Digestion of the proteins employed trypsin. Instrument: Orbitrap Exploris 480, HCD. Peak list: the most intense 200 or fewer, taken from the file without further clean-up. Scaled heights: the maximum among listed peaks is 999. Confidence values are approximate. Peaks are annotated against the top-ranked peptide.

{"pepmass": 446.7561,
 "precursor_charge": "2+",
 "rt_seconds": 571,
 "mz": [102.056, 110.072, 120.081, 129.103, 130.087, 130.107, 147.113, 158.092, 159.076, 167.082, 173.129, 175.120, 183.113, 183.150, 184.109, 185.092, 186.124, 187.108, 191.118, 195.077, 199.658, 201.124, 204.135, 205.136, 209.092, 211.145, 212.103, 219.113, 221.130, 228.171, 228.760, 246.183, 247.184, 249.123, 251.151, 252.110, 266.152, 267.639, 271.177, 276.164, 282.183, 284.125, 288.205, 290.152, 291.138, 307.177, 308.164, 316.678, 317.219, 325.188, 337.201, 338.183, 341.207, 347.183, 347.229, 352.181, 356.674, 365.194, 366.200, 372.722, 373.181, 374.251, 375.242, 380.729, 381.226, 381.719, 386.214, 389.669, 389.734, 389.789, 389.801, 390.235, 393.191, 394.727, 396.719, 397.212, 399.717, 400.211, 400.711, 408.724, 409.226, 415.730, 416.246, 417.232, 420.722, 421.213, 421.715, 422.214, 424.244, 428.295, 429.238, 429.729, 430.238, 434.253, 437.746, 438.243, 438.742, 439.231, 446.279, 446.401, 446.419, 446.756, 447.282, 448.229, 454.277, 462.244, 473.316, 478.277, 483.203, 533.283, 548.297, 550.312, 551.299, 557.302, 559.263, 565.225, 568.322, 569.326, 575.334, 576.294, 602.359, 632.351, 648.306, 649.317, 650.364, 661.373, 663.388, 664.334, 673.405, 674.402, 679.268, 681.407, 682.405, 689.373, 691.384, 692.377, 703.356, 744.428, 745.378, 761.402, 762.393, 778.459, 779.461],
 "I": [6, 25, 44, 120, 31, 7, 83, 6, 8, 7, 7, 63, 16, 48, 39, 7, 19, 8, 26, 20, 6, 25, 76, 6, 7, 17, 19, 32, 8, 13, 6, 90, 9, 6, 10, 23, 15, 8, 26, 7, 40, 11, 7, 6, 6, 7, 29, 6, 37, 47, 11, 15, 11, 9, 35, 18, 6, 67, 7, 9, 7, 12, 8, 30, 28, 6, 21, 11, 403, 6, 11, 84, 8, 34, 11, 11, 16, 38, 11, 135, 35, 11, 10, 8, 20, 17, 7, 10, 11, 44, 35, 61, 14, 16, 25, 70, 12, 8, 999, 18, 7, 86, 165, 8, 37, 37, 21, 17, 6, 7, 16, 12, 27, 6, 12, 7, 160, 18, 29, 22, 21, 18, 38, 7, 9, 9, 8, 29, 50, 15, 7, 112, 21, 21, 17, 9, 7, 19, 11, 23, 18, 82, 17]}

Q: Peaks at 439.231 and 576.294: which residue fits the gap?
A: The gap is 137.063, which matches histidine (H), residue mass 137.059.

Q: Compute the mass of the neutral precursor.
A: The neutral mass is 891.498 Da, from (m/z − 1.00728) × 2.

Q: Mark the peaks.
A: y1 = 147.113 | y2 = 204.135 | y3 = 317.219 | y4 = 454.277 | y5 = 568.322 | y6 = 681.407 | y6²⁺ = 341.207 | y7 = 778.459 | y7²⁺ = 389.734 | b2 = 212.103 | b3 = 325.188 | b4 = 439.231 | b5 = 576.294 | b6 = 689.373 | y1-H2O = 129.103 | y1-NH3 = 130.087 | y2-H2O = 186.124 | y2-NH3 = 187.108 | y5-NH3 = 551.299 | b2-NH3 = 195.077 | b3-H2O = 307.177 | b3-NH3 = 308.164 | b5-NH3 = 559.263 | a2 = 184.109 | a5 = 548.297 | prec-H2O²⁺ = 437.746 | prec-NH3²⁺ = 438.243 | prec²⁺ = 446.756 | internal PI-CO = 183.150 | internal PI = 211.145 | internal HI = 251.151 | internal NH = 252.110 | internal INH = 365.194 | internal NHIG = 422.214 | internal PINH = 462.244 | internal INHI = 478.277 | internal PINHI = 575.334 | internal PINHIG = 632.351 | imm(H) = 110.072 | y1-H2O isotope = 130.107 | internal INH isotope = 366.200 | y7²⁺ isotope = 390.235 | prec-NH3²⁺ isotope = 438.742 | y5 isotope = 569.326 | y6 isotope = 682.405 | y7 isotope = 779.461

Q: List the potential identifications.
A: NPINHIGK - 99%